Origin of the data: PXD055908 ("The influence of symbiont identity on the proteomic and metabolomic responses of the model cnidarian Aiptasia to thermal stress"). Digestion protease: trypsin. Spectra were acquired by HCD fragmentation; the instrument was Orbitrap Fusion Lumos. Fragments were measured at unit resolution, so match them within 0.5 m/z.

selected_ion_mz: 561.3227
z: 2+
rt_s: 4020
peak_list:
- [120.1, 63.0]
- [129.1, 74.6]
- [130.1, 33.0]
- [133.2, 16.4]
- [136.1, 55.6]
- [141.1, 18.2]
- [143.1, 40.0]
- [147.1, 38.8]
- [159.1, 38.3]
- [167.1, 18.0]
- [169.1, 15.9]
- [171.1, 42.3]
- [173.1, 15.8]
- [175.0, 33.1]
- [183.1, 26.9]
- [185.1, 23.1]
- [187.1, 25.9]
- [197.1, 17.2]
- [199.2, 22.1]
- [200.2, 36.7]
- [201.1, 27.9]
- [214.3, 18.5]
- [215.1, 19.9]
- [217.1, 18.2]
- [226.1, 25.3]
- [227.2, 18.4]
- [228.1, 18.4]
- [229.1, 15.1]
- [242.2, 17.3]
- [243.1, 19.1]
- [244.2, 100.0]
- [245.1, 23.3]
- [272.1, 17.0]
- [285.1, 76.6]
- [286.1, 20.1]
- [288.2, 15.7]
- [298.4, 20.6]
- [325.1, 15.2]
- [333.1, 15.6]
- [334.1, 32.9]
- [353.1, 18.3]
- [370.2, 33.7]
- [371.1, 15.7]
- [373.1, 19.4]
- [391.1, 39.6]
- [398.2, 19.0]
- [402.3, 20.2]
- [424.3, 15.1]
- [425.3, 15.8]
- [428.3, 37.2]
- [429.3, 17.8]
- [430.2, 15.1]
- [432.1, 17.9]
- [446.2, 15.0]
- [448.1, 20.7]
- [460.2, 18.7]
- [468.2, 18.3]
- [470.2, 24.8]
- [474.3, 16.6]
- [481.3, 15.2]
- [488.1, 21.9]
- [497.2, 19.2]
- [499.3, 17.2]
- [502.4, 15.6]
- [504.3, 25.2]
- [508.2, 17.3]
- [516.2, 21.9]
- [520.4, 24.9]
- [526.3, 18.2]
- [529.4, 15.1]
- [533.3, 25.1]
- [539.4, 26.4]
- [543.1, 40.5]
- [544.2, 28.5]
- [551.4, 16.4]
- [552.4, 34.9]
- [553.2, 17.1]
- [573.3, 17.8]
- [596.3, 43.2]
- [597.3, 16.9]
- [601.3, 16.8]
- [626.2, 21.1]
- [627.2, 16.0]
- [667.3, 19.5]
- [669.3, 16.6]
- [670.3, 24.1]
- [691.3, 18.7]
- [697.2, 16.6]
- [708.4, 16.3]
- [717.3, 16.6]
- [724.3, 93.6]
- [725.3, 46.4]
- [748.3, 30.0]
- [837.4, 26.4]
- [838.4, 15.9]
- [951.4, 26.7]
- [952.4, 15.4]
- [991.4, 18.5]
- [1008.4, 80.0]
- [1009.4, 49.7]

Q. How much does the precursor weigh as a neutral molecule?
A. It is 1120.631 Da, since (m/z − 1.00728) × 2 gives that value.

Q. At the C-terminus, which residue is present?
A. K, lysine.

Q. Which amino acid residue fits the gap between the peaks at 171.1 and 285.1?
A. gap=114.0; residue=asparagine (N); residue mass=114.0

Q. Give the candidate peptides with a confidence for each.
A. IGNIGYLFPK - very strong, 99%

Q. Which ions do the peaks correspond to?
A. 244.2 y2, 724.3 y6, 1008.4 y9, 285.1 b3, 129.1 y1-H2O, 120.1 Imm-F, 136.1 Imm-Y, 1009.4 y9+i, 725.3 y6+i, 171.1 b2, 143.1 a2, 391.1 y3, 147.1 y1, 552.4 p-H2O²⁺, 334.1 y5²⁺, 837.4 y7, 226.1 y2-H2O, 504.3 y4, 667.3 y5, 398.2 b4, 601.3 b6-NH3, 838.4 y7+i